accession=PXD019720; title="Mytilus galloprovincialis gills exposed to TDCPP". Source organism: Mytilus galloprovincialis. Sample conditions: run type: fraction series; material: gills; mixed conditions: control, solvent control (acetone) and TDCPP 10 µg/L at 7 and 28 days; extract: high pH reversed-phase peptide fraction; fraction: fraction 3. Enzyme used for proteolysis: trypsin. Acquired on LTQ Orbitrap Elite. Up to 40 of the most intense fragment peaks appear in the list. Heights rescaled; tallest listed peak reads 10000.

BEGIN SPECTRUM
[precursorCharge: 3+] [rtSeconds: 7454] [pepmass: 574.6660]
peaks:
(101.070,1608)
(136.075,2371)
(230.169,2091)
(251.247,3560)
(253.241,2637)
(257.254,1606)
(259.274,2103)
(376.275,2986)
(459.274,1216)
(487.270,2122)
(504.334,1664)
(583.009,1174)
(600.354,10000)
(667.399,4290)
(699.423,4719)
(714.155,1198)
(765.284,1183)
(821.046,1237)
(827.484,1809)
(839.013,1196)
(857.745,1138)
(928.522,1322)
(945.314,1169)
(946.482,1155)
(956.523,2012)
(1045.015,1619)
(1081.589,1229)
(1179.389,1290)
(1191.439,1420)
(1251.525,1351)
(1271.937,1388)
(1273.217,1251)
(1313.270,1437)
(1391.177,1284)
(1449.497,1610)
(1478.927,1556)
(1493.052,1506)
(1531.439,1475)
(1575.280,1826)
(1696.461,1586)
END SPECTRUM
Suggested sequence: (+229.16)-EGALVQEVYQK(+229.16)
Assignment confidence: confident, 99%
Mods: a TMT 6/10/11-plex tag on the N-terminus and a TMT 6/10/11-plex tag on K11
Theoretical neutral mass: 1720.9765 Da
Error: -0.2 ppm
Bond coverage: 8 of 10
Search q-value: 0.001
Protein's organism: Mytilus galloprovincialis
What each peak is:
m/z 376.28: y1
m/z 504.33: y2
m/z 667.40: y3
m/z 487.27: b3
m/z 600.35: b4
m/z 699.42: b5
m/z 827.48: b6
m/z 956.52: b7
m/z 459.27: a3
m/z 101.07: immonium Q
m/z 136.08: immonium Y
m/z 230.17: intact tag